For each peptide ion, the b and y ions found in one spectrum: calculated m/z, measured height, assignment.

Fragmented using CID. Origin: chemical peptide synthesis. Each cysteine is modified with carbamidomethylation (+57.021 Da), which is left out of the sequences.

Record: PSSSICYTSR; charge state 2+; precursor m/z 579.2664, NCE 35
[
175.12=70 = y1
185.09=90 = b2
262.15=50 = y2
272.12=70 = b3
343.65=40 = y5(2+)
359.16=70 = b4
363.20=130 = y3
400.19=60 = y6(2+)
443.71=20 = y7(2+)
472.24=110 = b5
487.22=50 = y8(2+)
526.26=420 = y4
530.74=150 = y9(2+)
632.27=40 = b6
686.29=999 = y5
795.33=40 = b7
799.38=310 = y6
886.41=270 = y7
896.38=20 = b8
973.44=609 = y8
983.41=70 = b9
1060.47=320 = y9
]

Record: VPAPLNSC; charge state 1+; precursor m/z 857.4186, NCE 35
[
266.08=20 = y2
380.12=40 = y3
478.30=50 = b5
493.21=50 = y4
590.26=999 = y5
592.35=130 = b6
661.30=260 = y6
679.38=70 = b7
758.35=170 = y7
]

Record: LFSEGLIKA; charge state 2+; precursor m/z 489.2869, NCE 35
[
218.15=110 = y2
261.16=330 = b2
331.23=30 = y3
348.19=30 = b3
432.74=40 = y8(2+)
444.32=280 = y4
444.76=500 = b8(2+)
477.23=70 = b4
501.34=50 = y5
630.38=50 = y6
647.34=70 = b6
717.41=999 = y7
760.42=260 = b7
864.48=50 = y8
]

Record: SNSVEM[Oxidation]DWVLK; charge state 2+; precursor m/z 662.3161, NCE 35
[
202.08=90 = b2
260.20=150 = y2
289.11=100 = b3
330.69=20 = y5(2+)
359.27=160 = y3
388.18=70 = b4
468.73=40 = y7(2+)
517.23=60 = b5
518.26=70 = y8(2+)
545.34=170 = y4
561.78=240 = y9(2+)
618.80=120 = y10(2+)
779.29=60 = b7
807.41=310 = y6
936.45=999 = y7
965.37=60 = b8
1035.52=280 = y8
1064.44=140 = b9
1122.55=420 = y9
1177.52=190 = b10
]

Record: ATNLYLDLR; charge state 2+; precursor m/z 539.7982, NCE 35
[
173.09=40 = b2
175.12=30 = y1
287.14=160 = b3
288.20=240 = y2
400.22=430 = b4
403.23=260 = y3
453.76=200 = y7(2+)
504.28=40 = y8(2+)
516.31=509 = y4
563.28=220 = b5
676.37=140 = b6
679.38=999 = y5
791.39=140 = b7
792.46=200 = y6
904.48=30 = b8
906.50=260 = y7
]

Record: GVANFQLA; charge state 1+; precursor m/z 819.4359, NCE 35
[
331.20=34 = y3
342.18=34 = b4
478.27=51 = y4
489.25=186 = b5
592.31=85 = y5
617.30=254 = b6
663.35=152 = y6
730.39=999 = b7
]

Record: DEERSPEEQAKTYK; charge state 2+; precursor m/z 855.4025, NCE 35
[
310.18=70 = y2
374.12=10 = b3
411.22=200 = y3
486.70=20 = b8(2+)
530.22=110 = b4
539.32=60 = y4
547.28=20 = y9(2+)
586.25=30 = b10(2+)
610.36=80 = y5
617.25=80 = b5
650.29=60 = b11(2+)
668.85=250 = y11(2+)
700.82=350 = b12(2+)
714.31=20 = b6
733.37=999 = y12(2+)
738.41=100 = y6
782.35=310 = b13(2+)
797.89=809 = y13(2+)
843.35=140 = b7
867.46=70 = y7
972.39=260 = b8
1093.55=90 = y9
1100.45=210 = b9
1171.49=370 = b10
1180.58=110 = y10
1299.58=509 = b11
1400.63=40 = b12
]